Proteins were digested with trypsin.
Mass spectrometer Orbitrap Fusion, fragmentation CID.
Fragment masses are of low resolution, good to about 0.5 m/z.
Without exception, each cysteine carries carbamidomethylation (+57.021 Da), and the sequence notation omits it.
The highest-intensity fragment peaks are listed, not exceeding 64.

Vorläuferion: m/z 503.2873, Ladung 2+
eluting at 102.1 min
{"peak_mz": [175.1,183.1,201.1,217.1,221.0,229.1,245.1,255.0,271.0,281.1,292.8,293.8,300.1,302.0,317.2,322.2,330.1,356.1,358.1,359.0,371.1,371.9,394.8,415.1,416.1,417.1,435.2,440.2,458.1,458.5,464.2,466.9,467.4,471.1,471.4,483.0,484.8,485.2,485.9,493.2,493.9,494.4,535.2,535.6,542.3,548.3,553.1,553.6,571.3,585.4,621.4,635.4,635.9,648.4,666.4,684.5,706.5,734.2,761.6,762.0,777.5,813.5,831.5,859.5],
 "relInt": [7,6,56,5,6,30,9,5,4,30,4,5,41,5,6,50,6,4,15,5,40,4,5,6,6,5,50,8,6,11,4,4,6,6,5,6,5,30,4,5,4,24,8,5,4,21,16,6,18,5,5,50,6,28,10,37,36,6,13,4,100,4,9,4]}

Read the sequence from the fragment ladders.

Since the precursor at m/z 503.2873 has charge 2+, its neutral mass is 1004.560 Da.

y series, read from the C-terminus, starting from water plus a proton (19.018):
y1 175.1: +156.1 = R
y2 322.2: +147.1 = F
y3 435.2: +113.0 = L/I
y4 548.3: +113.1 = L/I
y5 635.4: +87.1 = S
y6 706.5: +71.1 = A
y7 777.5: +71.0 = A
From the last y ion up to MH+: 228.1 = possibly D + L/I, or E + V, or M + P, or N + N

b series | from N-terminus | start H+ (1.007):
b2 229.1: +228.1 = possibly D + L/I, or E + V, or M + P, or N + N
b3 300.1: +71.0 = A
b4 371.1: +71.0 = A
b6 571.3: +200.2 = possibly A + E, or L/I + S, or T + V
b7 684.5: +113.2 = L/I
b8 831.5: +147.0 = F
From: last b ion; to: whole peptide (MH+ - H2O); difference: 156.1 = R

The steps fix <228.1>AASLLFR, where a mass stands for residues that they leave open. L stands for leucine or isoleucine, which have the same mass.

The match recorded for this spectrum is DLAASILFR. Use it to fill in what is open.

Gap 228.1 -> DL (228.111)
Total: 1004.565 Da calculated, 1004.560 Da from the precursor.

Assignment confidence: 99%
Ions assigned:
y1	175.1
a2	201.1
b2	229.1
b3	300.1
y2	322.2
b4	371.1
y3	435.2
b5-H2O	440.2
precursor-H2O²⁺	494.4
y4	548.3
b6	571.3
y5	635.4
b7-H2O	666.4
b7	684.5
y6	706.5
y7	777.5
b8-H2O	813.5
b8	831.5